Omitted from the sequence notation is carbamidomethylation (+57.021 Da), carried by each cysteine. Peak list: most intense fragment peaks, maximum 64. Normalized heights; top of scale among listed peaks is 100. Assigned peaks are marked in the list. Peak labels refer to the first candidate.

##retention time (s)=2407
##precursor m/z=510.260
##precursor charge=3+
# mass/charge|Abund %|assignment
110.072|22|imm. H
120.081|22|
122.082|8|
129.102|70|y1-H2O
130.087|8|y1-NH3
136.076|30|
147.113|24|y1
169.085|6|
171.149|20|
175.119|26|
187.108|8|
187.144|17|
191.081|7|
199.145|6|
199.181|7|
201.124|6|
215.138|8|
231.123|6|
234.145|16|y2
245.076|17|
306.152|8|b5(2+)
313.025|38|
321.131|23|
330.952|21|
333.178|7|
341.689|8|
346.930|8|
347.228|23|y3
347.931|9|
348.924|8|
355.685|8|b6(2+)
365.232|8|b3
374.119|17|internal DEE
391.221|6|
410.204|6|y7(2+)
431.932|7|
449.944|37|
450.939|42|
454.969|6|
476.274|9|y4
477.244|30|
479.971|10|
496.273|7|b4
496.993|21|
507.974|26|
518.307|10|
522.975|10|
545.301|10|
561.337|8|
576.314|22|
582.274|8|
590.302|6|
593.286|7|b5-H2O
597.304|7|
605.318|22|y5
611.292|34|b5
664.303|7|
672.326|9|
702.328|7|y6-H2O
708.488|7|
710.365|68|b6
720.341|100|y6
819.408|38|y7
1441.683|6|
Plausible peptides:
- KHVMDVVDEELSK (secure)
Formula: C65H109N17O23S | Theoretical neutral mass: 1527.7603 Da | Explained intensity: 45% | Backbone bonds with an ion: 10 of 12 | Protein match: Lon protease homolog, mitochondrial (LONP1, P36776) | Location: 432-444 | Stretches of unproven order: K1-V3

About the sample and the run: Material from Homo sapiens was analysed. Fragmentation mode: HCD.